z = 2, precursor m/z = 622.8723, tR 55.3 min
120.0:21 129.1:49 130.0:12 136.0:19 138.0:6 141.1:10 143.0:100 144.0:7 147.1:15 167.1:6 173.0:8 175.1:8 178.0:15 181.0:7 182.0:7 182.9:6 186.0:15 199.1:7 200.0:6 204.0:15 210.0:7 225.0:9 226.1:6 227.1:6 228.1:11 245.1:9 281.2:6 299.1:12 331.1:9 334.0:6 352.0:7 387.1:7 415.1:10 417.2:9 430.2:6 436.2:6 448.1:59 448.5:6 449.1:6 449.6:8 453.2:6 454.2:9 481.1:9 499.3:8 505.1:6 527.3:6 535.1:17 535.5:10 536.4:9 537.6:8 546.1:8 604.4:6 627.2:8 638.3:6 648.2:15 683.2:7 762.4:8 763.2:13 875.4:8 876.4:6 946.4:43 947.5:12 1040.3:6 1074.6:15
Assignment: [+57.0215]-IKANLLSPFGK, 0.80
Observed mass: 1243.730 Da
Fragment assignments:
| m/z | ion |
|---|---|
| 147.1 | y1 |
| 204.0 | y2 |
| 448.1 | y4 |
| 535.1 | y5 |
| 648.2 | y6 |
| 875.4 | y8 |
| 946.4 | y9 |
| 1074.6 | y10 |
| 537.6 | y10 2+ |
| 299.1 | b2 |
| 129.1 | y1-H2O |
| 186.0 | y2-H2O |
| 334.0 | y3-NH3 |
| 430.2 | y4-H2O |
| 281.2 | b2-H2O |
| 143.0 | a1 |
| 120.0 | Imm-F |
| 947.5 | y9 M+1 |

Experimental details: The digesting enzyme was trypsin. The fragmentation method was HCD. Fragment tolerance: 0.5 m/z.